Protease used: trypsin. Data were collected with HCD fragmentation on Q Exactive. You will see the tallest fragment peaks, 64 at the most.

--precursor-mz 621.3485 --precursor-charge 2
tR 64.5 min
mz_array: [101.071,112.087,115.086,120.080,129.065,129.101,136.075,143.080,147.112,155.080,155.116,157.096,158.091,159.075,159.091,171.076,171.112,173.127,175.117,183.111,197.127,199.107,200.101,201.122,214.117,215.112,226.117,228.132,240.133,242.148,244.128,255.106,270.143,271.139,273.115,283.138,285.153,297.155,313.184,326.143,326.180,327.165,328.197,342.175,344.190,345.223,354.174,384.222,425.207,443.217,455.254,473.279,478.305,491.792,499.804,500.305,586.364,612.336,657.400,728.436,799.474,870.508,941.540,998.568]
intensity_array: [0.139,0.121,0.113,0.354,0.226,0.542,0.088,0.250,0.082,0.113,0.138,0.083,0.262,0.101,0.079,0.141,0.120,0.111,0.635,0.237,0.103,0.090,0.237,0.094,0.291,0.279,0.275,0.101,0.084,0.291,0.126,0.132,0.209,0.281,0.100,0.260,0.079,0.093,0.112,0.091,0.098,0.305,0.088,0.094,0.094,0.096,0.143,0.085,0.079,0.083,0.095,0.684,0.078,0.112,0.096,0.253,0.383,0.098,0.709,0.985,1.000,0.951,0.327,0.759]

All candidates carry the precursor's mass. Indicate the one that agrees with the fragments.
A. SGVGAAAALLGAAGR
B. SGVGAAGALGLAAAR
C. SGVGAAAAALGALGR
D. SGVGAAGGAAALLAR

Best fit: C
Matched b and y fragment ions: 9 for A, 7 for B, 12 for C and 7 for D.

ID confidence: confident
Explained peaks: 101.071 GA-28 internal | 112.087 R-17 immonium | 115.086 AA-28 internal | 129.065 GA internal | 129.101 GV-28 internal | 143.080 AA internal | 157.096 GV internal | 158.091 y1-17 | 171.112 LG internal | 175.117 y1 | 200.101 GAA internal | 214.117 GVG internal | 215.112 y2-17 | 226.117 b3-18 | 228.132 VGA internal | 242.148 ALG internal | 244.128 b3 | 271.139 GAAA internal | 283.138 b4-18 | 285.153 GVGA internal | 313.184 AALG internal | 328.197 y3-17 | 345.223 y3 | 354.174 b5-18 | 425.207 b6-18 | 443.217 b6 | 473.279 y5 | 586.364 y6 | 612.336 precursor-18^2 | 657.400 y7 | 728.436 y8 | 799.474 y9 | 870.508 y10 | 941.540 y11 | 998.568 y12